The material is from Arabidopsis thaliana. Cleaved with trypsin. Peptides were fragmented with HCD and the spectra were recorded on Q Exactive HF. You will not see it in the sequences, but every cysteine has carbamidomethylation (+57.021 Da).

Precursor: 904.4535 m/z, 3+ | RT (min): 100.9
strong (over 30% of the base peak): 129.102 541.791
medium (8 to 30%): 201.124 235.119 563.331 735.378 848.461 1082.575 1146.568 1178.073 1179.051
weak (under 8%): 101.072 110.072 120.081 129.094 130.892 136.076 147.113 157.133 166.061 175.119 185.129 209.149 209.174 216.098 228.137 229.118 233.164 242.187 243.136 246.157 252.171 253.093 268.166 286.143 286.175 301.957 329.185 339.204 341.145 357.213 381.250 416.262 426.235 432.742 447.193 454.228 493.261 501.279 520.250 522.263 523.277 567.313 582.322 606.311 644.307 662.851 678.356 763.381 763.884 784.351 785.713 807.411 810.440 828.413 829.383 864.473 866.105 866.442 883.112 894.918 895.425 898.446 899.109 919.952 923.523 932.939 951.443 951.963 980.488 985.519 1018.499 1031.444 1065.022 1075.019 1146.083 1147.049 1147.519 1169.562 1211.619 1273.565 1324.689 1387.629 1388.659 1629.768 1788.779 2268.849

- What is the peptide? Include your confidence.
  - DIKPENILM[+15.9949]DSDLEPHIGDFGLAR (prob. 99%)

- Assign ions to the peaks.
  110.07 = imm H, 120.08 = imm F, 157.13 = internal LA-CO, 175.12 = y(1), 185.13 = internal LA, 201.12 = a(2), 229.12 = b(2), 235.12 = internal PH, 242.19 = internal IK, 243.14 = internal LE, 246.16 = y(2), 339.20 = b(3)-H2O, 341.15 = internal PEN, 357.21 = b(3), 416.26 = y(4), 454.23 = internal PENI, 493.26 = y(9)(2+), 520.25 = internal PHIGD, 541.79 = y(10)(2+), 563.33 = y(5), 567.31 = internal PENIL, 606.31 = y(11)(2+), 662.85 = y(12)(2+), 678.36 = y(6), 735.38 = y(7), 763.88 = y(14)(2+), 785.71 = y(21)(3+), 810.44 = b(7), 828.41 = y(22)(3+), 848.46 = y(8), 866.11 = y(23)(3+), 866.44 = y(23)(3+) M+1, 883.11 = precursor-CH4SO(3+), 894.92 = y(16)(2+), 898.45 = precursor-H2O(3+), 923.52 = b(8), 985.52 = y(9), 1065.02 = y(19)(2+), 1075.02 = b(19)(2+), 1082.58 = y(10), 1169.56 = y(21)-NH3(2+), 1178.07 = y(21)(2+), 1211.62 = y(11), 1324.69 = y(12), 1387.63 = b(12), 1629.77 = b(14)